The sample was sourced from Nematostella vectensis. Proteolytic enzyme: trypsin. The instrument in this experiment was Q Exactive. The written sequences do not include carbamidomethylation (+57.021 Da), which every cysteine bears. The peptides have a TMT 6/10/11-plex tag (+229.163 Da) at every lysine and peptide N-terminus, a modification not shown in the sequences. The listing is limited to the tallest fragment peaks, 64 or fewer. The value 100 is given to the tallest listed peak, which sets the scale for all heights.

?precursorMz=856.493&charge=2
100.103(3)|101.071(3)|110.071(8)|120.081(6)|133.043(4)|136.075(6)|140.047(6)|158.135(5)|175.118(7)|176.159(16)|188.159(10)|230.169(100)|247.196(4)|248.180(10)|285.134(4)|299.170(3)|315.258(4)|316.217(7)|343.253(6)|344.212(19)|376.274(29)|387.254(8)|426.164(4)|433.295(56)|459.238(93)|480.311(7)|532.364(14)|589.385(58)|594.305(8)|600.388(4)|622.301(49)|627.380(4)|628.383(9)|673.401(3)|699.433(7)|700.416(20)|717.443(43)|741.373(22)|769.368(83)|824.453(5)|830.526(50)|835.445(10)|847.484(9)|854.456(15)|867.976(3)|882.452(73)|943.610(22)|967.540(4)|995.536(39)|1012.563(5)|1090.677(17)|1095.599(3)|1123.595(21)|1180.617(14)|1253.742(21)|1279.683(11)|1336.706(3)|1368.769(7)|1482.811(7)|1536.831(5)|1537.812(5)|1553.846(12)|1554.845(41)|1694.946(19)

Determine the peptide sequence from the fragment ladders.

The precursor at m/z 856.493, charge 2+, has a neutral mass of 1710.971 Da.

y ladder as read from the C-terminus, with water plus a proton (19.018) as the base:
y1 376.274: +357.256 = K(+229.16)
y2 433.295: +57.021 = G
y3 532.364: +99.069 = V
y4 589.385: +57.021 = G
y5 717.443: +128.058 = Q
y6 830.526: +113.083 = L/I
y7 943.610: +113.084 = L/I
y8 1090.677: +147.067 = F
y9 1253.742: +163.065 = Y
y10 1368.769: +115.027 = D
How far from the last y ion to MH+? 343.21 = N with the terminal +229.16

b ladder, starting at 1.007 for a proton, read from the N-terminus:
b1 344.212: +343.205 = N with the terminal +229.16
b2 459.238: +115.026 = D
b3 622.301: +163.063 = Y
b4 769.368: +147.067 = F
b5 882.452: +113.084 = L/I
b6 995.536: +113.084 = L/I
b7 1123.595: +128.059 = Q
b8 1180.617: +57.022 = G
b9 1279.683: +99.066 = V
b10 1336.706: +57.023 = G
Remainder from the last b ion to MH+ minus water: 357.26 = K(+229.16)

Matched to NDYFIIQGVGK, 1710.971 Da calc. The ladders do not distinguish L from I.

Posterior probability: 99%
Interpreted peaks: 376.27: y1 +K; 433.30: y2 +G; 532.36: y3 +V; 589.39: y4 +G; 717.44: y5 +Q; 830.53: y6 +I; 943.61: y7 +I; 1090.68: y8 +F; 1253.74: y9 +Y; 627.38: y9²⁺; 1368.77: y10 +D; 344.21: b1 +N; 459.24: b2 +D; 622.30: b3 +Y; 769.37: b4 +F; 882.45: b5 +I; 995.54: b6 +I; 1123.60: b7 +Q; 1180.62: b8 +G; 1279.68: b9 +V; 1336.71: b10 +G; 700.42: y5-NH3; 316.22: a1; 594.31: a3; 741.37: a4; 854.46: a5; 967.54: a6; 1095.60: a7; 847.48: p-H2O²⁺; 299.17: internal IQG; 426.16: internal DYF; 101.07: immonium Q; 120.08: immonium F; 136.08: immonium Y; 230.17: tag ion